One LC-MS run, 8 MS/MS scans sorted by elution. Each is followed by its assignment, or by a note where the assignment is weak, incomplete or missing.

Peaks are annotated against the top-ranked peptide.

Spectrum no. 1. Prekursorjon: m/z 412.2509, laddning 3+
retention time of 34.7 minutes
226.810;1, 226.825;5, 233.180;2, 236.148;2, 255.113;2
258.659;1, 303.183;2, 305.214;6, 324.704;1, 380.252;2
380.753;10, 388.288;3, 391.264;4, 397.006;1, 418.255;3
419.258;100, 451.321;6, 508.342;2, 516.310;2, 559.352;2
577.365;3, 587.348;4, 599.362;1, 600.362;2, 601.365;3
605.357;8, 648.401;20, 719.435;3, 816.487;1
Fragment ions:
419.258,b1
648.401,y4
305.214,whole tag
451.321,y1
391.264,a1
587.348,b3
719.435,y5
577.365,y3
516.310,b2
559.352,a3
508.342,y2
324.704,y4^2+
816.487,y6
Match: (+304.21)-NPAAS(-18.01)GK(+304.21), 90%
Bond coverage: 6 of 6; Species: Bdellovibrio bacteriovorus; Residues whose order the peaks leave open: none

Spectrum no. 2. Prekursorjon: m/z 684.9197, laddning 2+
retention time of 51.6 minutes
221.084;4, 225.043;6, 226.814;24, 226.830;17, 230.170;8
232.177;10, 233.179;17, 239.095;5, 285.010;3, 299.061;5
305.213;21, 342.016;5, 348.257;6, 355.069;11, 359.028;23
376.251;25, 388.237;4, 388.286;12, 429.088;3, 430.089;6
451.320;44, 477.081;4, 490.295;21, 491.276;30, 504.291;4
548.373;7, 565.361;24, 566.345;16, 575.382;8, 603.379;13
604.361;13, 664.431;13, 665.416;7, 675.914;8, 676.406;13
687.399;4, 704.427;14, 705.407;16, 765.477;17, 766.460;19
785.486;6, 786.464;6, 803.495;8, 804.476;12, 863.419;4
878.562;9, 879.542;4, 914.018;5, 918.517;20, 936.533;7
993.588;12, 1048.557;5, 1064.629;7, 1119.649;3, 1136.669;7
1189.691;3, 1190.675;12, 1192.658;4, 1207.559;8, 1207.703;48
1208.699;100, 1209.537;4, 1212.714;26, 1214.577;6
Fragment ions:
451.320,y1
491.276,b2
376.251,b1
565.361,y2
305.213,whole tag
918.517,b6
765.477,y4
705.407,b4
604.361,b3
676.406,precursor-NH3^2+
664.431,y3
804.476,b5
993.588,y6
878.562,y5
675.914,precursor-H2O^2+
348.257,a1
786.464,b5-H2O
687.399,b4-H2O
Match: (+304.21)-AN(+0.98)ITVNK(+304.21), 85%; else (+304.21)-ANITVN(+0.98)K(+304.21), 10%
The peaks do not settle the modification site.
Bond coverage: 6 of 6; Residues whose order the peaks leave open: none

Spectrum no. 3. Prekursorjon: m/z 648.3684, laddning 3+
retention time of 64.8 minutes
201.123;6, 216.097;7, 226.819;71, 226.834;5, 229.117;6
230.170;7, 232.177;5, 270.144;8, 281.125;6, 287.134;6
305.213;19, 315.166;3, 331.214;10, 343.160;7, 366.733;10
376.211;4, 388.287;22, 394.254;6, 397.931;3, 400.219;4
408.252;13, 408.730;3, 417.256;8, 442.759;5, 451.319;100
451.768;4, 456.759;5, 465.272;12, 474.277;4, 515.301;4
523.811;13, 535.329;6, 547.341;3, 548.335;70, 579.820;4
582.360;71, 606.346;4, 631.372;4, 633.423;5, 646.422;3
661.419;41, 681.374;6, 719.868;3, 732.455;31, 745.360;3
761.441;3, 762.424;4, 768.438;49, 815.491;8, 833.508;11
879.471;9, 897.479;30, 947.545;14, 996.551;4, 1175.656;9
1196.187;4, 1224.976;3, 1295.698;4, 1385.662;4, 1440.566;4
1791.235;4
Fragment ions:
451.319,y1
582.360,y2
548.335,b2
768.438,y3
661.419,b3
732.455,b4
897.479,y4
305.213,whole tag
947.545,b6
408.252,b5-H2O^2+
523.811,b7^2+
465.272,b6-H2O^2+
833.508,b5
366.733,b4^2+
331.214,b3^2+
879.471,y4-H2O
1175.656,b8
815.491,b5-H2O
417.256,b5^2+
216.097,internal TN
343.160,internal NVE
229.117,internal DI
681.374,b9^2+
201.123,internal DI-CO
287.134,internal ATN
633.423,a3
996.551,y5
474.277,b6^2+
376.211,y3-NH3^2+
515.301,b7-NH3^2+
400.219,internal IATN
579.820,b8-NH3^2+
315.166,internal TNV
Match: K(+304.21)DIATNVEWMK(+304.21), 98%
Bond coverage: 9 of 10; Species: Bdellovibrio bacteriovorus; Residues whose order the peaks leave open: K1-D2

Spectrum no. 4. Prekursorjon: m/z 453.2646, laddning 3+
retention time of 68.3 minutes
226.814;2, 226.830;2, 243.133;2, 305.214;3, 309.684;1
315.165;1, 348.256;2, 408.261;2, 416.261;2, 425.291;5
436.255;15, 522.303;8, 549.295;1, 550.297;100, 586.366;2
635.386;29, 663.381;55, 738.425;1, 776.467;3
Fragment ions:
586.366,y5
416.261,y3
315.165,b3
Match: NSLVAVSTGLLQR, 65%

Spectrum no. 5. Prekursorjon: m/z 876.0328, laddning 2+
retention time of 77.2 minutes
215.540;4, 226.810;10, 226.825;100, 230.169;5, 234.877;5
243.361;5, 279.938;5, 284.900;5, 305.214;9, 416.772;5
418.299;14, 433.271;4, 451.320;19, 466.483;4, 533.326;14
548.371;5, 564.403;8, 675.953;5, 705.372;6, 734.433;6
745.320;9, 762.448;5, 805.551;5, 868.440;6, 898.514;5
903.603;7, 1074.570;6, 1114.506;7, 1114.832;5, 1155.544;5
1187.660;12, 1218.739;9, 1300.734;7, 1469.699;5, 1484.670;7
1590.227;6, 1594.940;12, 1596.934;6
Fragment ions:
451.320,y1
418.299,b1
533.326,b2
1187.660,b8
1218.739,y8
305.214,whole tag
564.403,y2
1300.734,b9
1074.570,b7
705.372,b4
805.551,y4
Match: (+304.21)-LN(+0.98)GDQLQILK(+304.21), 99%
Bond coverage: 7 of 9; Species: Bdellovibrio bacteriovorus; Residues whose order the peaks leave open: G3-D4, Q5-L6

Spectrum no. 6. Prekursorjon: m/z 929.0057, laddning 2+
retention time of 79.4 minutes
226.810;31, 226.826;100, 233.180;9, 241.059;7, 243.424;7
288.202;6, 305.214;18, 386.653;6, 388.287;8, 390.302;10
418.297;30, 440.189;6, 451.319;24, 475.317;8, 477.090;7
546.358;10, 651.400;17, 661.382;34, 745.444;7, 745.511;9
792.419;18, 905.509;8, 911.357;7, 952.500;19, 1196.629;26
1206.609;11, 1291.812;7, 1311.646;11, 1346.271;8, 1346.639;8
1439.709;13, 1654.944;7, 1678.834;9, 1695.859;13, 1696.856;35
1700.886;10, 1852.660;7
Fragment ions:
661.382,b4
418.297,b1
1196.629,y7
451.319,y1
952.500,y5
305.214,whole tag
792.419,b5
651.400,y3
1439.709,y10
1206.609,b8
1311.646,y8
390.302,a1
546.358,b3
475.317,b2
905.509,b6
Match: (+304.21)-IGAN(+0.98)MIWDAEK(+304.21), 99%
Bond coverage: 8 of 10; Residues whose order the peaks leave open: W7-D8, A9-E10

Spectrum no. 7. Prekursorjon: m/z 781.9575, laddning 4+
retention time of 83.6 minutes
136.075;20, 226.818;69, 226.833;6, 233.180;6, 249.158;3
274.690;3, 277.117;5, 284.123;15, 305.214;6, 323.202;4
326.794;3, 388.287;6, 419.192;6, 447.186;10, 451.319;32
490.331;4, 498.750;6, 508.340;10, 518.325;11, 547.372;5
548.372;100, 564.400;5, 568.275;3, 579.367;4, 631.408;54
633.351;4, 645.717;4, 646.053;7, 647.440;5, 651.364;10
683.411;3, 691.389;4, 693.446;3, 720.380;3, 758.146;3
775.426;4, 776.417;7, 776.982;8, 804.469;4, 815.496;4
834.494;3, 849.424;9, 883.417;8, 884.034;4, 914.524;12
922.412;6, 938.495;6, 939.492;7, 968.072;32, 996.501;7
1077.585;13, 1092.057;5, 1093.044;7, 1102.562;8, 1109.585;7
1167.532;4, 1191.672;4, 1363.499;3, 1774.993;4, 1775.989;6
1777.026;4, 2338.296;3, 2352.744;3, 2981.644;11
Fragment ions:
631.408,b4
968.072,y12^2+
451.319,y1
136.075,imm(Y)
284.123,internal PGE
1077.585,b8
914.524,b7
518.325,b3
447.186,internal PGEY
776.982,y8^2+
646.053,y12^3+ M+1
305.214,whole tag
564.400,y2
547.372,y2-NH3
645.717,y12^3+
815.496,internal PAVDK(+304.21)
490.331,a3
884.034,y10^2+
693.446,y3
683.411,y13^3+
834.494,y9^2+
Match: (+304.21)-GGVIPGEYIPAVDK(+304.21)GIQEQ(+0.98)LK(+304.21), 98%
Bond coverage: 11 of 20; Residues whose order the peaks leave open: G1-V3, P5-E7, P10-A11, K14-E18

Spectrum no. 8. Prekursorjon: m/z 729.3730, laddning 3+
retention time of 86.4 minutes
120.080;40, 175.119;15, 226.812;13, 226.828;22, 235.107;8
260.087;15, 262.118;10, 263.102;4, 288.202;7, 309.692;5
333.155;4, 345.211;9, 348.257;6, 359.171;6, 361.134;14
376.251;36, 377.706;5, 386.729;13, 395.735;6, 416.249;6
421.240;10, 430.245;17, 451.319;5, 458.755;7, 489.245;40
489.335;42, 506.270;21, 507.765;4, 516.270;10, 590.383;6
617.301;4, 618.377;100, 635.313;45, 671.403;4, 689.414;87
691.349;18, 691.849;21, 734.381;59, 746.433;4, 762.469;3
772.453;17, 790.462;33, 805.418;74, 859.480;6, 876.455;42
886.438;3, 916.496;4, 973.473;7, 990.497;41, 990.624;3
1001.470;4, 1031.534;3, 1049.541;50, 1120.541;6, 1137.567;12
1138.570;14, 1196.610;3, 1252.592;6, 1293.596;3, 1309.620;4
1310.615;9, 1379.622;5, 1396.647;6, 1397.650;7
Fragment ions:
618.377,b3
689.414,b4
805.418,y6
734.381,y5
1049.541,b8
635.313,y4
489.335,b2
876.455,y7
990.497,y8
489.245,y3-NH3
120.080,imm(F)
376.251,b1
790.462,b5
506.270,y3
772.453,b5-H2O
260.087,internal SGD
175.119,y1
361.134,internal TSGD
1138.570,y9 M+1
1137.567,y9
262.118,internal FN
235.107,internal DF-CO
973.473,y8-NH3
288.202,y2
1397.650,y12 M+1
1120.541,y9-NH3
859.480,b6-H2O
1396.647,y12
1252.592,y10
590.383,a3
348.257,a1
1379.622,y12-NH3
333.155,internal FNA
916.496,b7-H2O
1309.620,y11
263.102,internal DF
617.301,y4-H2O
671.403,b4-H2O
762.469,a5
1031.534,b8-H2O
1196.610,b9
Match: (+304.21)-ALEATSGDFNAAVEW(+31.99)LR, 90%
Bond coverage: 16 of 16; Species: Bdellovibrio bacteriovorus; Residues whose order the peaks leave open: none

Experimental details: The proteins had been digested by trypsin. The instrument used was Orbitrap Fusion Lumos.